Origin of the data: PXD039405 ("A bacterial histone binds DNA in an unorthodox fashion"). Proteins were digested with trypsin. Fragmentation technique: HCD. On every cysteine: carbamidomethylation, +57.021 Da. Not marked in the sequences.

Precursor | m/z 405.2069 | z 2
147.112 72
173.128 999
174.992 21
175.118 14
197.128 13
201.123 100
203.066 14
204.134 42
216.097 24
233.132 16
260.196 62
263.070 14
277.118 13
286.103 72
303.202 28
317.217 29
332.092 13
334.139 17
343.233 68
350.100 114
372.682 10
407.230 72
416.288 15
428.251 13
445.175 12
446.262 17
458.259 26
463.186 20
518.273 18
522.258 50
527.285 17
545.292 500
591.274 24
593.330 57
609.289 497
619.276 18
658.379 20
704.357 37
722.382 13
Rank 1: SLSDM[Oxidation]LK, 70% or SISDM[Oxidation]LK, 25%
These differ only by I and L, which have the same mass.
Peak identities for the leading candidate:
- y1, 147.112
- a2, 173.128
- b2, 201.123
- internal SD, 203.066
- y2, 260.196
- internal DM[Oxidation], 263.070
- internal SDM[Oxidation]-H2O, 332.092
- y3-CH4SO, 343.233
- internal SDM[Oxidation], 350.100
- y3, 407.230
- y4-CH4SO, 458.259
- internal LSDM[Oxidation], 463.186
- y4, 522.258
- y5-CH4SO, 545.292
- y5-H2O, 591.274
- y5, 609.289
- y6-CH4SO, 658.379
- y6-H2O, 704.357